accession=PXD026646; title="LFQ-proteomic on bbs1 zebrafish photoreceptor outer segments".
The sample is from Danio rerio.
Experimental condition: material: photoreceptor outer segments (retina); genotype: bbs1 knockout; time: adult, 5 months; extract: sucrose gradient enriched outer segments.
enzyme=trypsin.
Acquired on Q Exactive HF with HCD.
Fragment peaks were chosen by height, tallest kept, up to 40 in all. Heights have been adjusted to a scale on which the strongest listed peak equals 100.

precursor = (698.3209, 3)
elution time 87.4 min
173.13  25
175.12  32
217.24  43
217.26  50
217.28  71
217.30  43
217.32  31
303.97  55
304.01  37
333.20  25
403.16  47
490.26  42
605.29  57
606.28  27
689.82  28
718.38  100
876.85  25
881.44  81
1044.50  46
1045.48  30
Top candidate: EYQLNDSAQYYLDSLDR
Confidence: 0.90
Other contenders: none close
PTMs: none
Molecular formula: C91H133N23O34
Explained intensity: 45%
Bond coverage: 6 of 16
Source protein: Guanine nucleotide-binding protein G(o) subunit alpha (gnao1a, F8W442)
Position in protein: 146-162
Stretches of unproven order: E1-Q9, S14-D16
Matched peaks: 175.12: y1+ | 403.16: b3-H2O+ | 490.26: y4+ | 605.29: y5+ | 718.38: y6+ | 881.44: y7+ | 1044.50: y8+